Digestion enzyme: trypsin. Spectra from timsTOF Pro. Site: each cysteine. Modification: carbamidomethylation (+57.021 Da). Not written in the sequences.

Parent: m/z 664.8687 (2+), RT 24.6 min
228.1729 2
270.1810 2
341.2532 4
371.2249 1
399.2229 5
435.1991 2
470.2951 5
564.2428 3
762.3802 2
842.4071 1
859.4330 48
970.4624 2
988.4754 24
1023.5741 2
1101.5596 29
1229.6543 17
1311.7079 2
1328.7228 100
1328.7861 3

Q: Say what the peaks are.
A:
228.17: b2
341.25: b3
435.20: y3
470.30: b4
564.24: y4
762.38: y6
842.41: y7-NH3
859.43: y7
970.46: y8-H2O
988.48: y8
1023.57: b9
1101.56: y9
1229.65: y10
1328.72: precursor

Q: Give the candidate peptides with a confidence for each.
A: VKIEPVVEEMR - almost certain, 99%

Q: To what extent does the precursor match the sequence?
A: The m/z calculates to 664.8658, so the error is +4.4 ppm.

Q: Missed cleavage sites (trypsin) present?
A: n = 1; after K2.

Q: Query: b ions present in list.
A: b2, b3, b4 and b9.